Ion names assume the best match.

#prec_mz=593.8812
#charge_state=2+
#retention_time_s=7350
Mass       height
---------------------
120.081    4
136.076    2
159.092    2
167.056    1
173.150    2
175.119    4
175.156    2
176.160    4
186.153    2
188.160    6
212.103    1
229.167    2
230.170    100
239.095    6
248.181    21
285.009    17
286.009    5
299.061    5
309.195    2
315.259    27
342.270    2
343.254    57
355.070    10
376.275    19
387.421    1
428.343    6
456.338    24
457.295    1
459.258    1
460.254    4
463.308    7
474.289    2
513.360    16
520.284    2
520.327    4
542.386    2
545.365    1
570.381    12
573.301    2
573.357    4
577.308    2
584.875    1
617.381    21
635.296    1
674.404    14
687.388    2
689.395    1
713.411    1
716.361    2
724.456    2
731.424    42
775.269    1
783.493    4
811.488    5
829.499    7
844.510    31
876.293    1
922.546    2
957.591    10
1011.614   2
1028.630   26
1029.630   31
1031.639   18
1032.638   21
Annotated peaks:
376.28 y1
463.31 y2
520.33 y3
617.38 y4
309.20 y4++
674.40 y5
731.42 y6
844.51 y7
343.25 b1
456.34 b2
513.36 b3
570.38 b4
724.46 b6
811.49 b7
713.41 y6-H2O
315.26 a1
428.34 a2
542.39 a4
783.49 a7
584.88 p-H2O++
212.10 internal GGP
230.17 tag ion
Candidate sequences: {"[TMT6plex]-LLGGPGSK[TMT6plex]": "very high"}
Modified residues: a TMT 6/10/11-plex tag on the N-terminus and a TMT 6/10/11-plex tag on K8; Chemical formula: C48[13C]8H97N11[15N]2O14; Calculated mass: 1185.7487 Da; Error: -0.7 ppm; Explained intensity: 62%; Bond coverage: 7 of 7; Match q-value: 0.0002; Source protein: (3R)-3-hydroxyacyl-CoA dehydrogenase (HSD17B8, Q92506); Position in protein: 54-61; Taxon: Homo sapiens; Neutral mass: 1185.748 Da

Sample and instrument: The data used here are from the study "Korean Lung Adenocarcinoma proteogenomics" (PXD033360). organism=Homo sapiens. Experimental condition: material: lung tissue; clinical group: never-smoker lung adenocarcinoma without EGFR or ALK alteration; extract: tryptic peptides, high-pH reversed-phase fraction, global proteome; fraction: 1. Cleaved with trypsin. The fragmentation method was HCD, and the measurements were made on Q Exactive.